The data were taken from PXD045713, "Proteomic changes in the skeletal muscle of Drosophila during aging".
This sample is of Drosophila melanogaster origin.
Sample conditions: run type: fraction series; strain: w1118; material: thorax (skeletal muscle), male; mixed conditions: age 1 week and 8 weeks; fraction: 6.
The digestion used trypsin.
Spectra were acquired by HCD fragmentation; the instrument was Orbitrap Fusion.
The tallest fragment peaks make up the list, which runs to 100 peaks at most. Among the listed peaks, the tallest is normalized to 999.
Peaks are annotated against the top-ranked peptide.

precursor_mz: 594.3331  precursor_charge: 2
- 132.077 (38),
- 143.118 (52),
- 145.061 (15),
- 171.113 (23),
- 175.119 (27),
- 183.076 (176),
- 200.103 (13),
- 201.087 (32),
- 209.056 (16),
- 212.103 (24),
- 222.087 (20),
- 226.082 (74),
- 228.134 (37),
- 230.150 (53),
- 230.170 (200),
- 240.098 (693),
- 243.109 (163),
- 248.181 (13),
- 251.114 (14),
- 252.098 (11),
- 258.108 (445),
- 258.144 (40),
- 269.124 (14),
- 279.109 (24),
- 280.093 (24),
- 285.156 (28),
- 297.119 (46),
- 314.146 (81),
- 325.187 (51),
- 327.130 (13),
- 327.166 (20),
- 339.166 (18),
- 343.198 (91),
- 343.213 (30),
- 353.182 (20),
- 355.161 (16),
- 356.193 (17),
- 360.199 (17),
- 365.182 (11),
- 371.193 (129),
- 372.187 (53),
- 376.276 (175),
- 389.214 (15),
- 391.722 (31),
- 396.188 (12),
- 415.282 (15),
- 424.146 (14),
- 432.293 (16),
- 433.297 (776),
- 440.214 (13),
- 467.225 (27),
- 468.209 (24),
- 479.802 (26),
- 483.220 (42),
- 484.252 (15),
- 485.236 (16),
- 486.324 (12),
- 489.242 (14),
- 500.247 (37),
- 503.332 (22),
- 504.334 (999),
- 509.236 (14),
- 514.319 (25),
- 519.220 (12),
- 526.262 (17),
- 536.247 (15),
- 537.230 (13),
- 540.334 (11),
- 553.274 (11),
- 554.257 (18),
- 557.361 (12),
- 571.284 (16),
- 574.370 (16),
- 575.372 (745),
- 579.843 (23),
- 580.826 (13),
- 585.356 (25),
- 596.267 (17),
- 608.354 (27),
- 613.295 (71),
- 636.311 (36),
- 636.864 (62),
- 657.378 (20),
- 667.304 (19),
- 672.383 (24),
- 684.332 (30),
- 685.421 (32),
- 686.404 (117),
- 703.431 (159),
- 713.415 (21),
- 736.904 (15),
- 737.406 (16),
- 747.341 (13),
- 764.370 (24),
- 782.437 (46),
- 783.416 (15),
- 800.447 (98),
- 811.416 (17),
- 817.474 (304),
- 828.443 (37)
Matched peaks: [(376.276, "y1 +K[TMT6plex]"), (433.297, "y2 +G"), (504.334, "y3 +A"), (575.372, "y4 +A"), (703.431, "y5 +Q"), (817.474, "y6 +N"), (201.087, "b2 +[Acetyl]-AS"), (258.108, "b3 +G"), (371.193, "b4 +I"), (485.236, "b5 +N"), (613.295, "b6 +Q"), (684.332, "b7 +A"), (486.324, "y3-H2O"), (557.361, "y4-H2O"), (686.404, "y5-NH3"), (800.447, "y6-NH3"), (183.076, "b2-H2O"), (240.098, "b3-H2O"), (353.182, "b4-H2O"), (467.225, "b5-H2O"), (468.209, "b5-NH3"), (596.267, "b6-NH3"), (667.304, "b7-NH3"), (343.198, "a4"), (143.118, "int. GI-CO"), (145.061, "int. SG"), (171.113, "int. GI"), (200.103, "int. QA"), (228.134, "int. IN"), (243.109, "int. NQ"), (258.144, "int. SGI"), (285.156, "int. GIN"), (314.146, "int. NQA"), (356.193, "int. INQ"), (372.187, "int. SGIN"), (230.170, "tag ion")]
Call: [Acetyl]-ASGINQAAGK[TMT6plex]
P(correct): 99%
PTMs: acetylation on the N-terminus and a TMT 6/10/11-plex tag on K10 | Calculated monoisotopic mass: 1186.6509 Da | Precursor mass error: +0.6 ppm | Order not fixed by the main ion series: A1-S2